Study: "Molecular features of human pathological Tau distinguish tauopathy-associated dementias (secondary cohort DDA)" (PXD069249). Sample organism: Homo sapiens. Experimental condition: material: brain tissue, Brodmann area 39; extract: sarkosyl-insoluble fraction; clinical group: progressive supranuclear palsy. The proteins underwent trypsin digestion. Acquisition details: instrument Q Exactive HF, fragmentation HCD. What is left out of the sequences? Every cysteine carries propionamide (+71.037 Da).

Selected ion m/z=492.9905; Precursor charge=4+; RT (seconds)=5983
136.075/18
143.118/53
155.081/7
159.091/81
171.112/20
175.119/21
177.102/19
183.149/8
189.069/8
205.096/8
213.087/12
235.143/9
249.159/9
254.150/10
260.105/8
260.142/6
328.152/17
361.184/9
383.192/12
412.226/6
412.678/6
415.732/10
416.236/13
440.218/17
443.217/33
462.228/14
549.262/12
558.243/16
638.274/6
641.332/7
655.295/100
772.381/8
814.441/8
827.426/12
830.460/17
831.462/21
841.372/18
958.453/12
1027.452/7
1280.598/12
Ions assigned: 175.119 -> y1, 443.217 -> y3, 558.243 -> y4, 655.295 -> y5, 328.152 -> y5^2, 841.372 -> y6, 1027.452 -> y7, 1280.598 -> y10, 171.112 -> b2, 638.274 -> y5-NH3, 412.678 -> y6-NH3^2, 143.118 -> a2, 155.081 -> int(PG), 189.069 -> int(MG), 213.087 -> int(PD), 254.150 -> int(PGV), 260.105 -> int(MGA), 260.142 -> int(MK), 159.091 -> imm(W)
Assignment: AVMGAMKPGVWWPDMHR
Assignment confidence: high, 99%
Calculated monoisotopic mass: 1967.9321 Da | Matched intensity: 64% | Protein match: Xaa-Pro dipeptidase (PEPD, P12955) | Species: Homo sapiens